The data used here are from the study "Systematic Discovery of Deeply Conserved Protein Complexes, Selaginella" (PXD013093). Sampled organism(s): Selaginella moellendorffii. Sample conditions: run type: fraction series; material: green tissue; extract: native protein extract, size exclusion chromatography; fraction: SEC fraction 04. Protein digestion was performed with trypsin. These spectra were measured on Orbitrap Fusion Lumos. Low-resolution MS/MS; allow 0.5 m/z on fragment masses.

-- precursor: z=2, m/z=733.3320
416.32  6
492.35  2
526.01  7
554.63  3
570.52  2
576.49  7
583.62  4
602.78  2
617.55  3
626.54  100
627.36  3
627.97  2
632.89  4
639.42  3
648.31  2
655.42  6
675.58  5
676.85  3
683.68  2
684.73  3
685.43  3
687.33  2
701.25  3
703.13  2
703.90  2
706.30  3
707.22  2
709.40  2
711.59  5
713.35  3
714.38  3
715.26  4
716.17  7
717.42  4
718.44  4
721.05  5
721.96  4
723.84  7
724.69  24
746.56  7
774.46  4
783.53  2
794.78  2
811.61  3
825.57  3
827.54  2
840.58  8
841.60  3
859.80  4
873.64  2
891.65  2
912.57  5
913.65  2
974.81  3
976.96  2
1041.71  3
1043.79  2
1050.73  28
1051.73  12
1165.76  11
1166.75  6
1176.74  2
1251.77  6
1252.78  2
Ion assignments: 492.35 [y4], 655.42 [y5], 840.58 [y7], 1050.73 [y9], 1165.76 [y10], 416.32 [b4], 626.54 [b6], 811.61 [b8], 1176.74 [b11], 724.69 [prec-H2O++], 627.36 [b6 isotope], 841.60 [y7 isotope], 1051.73 [y9 isotope], 1166.75 [y10 isotope]
Top hit: SNVDPLGQYSDDR (0.99)
Mods: none
Calculated mass: 1464.6481 Da
Precursor error: +0.9 ppm
Backbone bonds with an ion: 6 of 12
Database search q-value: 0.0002
Neutral mass: 1464.649 Da
Stretches of unproven order: S1-V3, P5-L6, G7-Q8, S10-D11, D12-R13